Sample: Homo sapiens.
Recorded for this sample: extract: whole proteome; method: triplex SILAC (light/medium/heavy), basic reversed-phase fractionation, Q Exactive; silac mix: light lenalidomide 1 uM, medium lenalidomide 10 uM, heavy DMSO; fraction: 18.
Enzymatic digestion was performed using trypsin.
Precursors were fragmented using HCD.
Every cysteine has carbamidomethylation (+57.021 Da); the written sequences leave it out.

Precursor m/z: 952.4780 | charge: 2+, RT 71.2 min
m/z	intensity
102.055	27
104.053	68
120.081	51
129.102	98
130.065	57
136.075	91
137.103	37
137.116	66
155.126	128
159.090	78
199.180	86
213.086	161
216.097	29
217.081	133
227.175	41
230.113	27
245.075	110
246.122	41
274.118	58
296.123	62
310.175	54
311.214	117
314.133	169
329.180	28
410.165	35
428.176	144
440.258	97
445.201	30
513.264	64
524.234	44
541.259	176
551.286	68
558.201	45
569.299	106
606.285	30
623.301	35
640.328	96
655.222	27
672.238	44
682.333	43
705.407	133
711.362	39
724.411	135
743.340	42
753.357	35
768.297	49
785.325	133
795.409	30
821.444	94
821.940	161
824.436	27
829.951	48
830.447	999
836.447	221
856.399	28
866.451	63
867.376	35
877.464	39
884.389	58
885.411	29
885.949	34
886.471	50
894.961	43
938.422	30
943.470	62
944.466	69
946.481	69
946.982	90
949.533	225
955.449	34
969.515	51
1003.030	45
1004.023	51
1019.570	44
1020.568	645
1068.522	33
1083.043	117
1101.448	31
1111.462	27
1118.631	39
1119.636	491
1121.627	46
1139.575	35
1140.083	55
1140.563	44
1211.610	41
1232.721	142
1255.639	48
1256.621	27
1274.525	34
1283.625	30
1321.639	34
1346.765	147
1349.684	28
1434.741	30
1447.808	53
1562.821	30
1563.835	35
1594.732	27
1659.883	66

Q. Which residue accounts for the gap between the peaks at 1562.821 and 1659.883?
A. The gap amounts to 97.062; the matching residue is proline (P) at residue mass 97.053.

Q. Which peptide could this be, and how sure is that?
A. {"DEPDTNLVALM[+15.9949]KEEGVK": 0.90}

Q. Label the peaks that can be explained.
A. imm E = 102.055 | imm M = 104.053 | y1-H2O = 129.102 | a2 = 217.081 | b2 = 245.075 | a3 = 314.133 | int TNL = 329.180 | int PDTN = 428.176 | int PDTNL = 541.259 | b5 = 558.201 | int PDTNLV = 640.328 | b6-NH3 = 655.222 | b6 = 672.238 | b7-NH3 = 768.297 | b7 = 785.325 | y15-H2O++ = 821.444 | y15-H2O++ iso1 = 821.940 | y15++ = 830.447 | b8-NH3 = 867.376 | b8 = 884.389 | y16-H2O++ = 885.949 | y16++ = 894.961 | b9-NH3 = 938.422 | prec-H2O++ = 943.470 | b9 = 955.449 | b10 = 1068.522 | y13 = 1447.808 | y14 = 1562.821 | y14 iso1 = 1563.835 | y15 = 1659.883

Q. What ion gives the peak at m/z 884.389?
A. It is b8 at m/z 884.389: the first 8 residues (DEPDTNLV), charge 1+.

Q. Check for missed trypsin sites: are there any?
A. The sequence shows 1: after K12.

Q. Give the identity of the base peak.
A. Identity of m/z 830.447: y15++ - the last 15 residues (PDTNLVALMKEEGVK), charge 2+.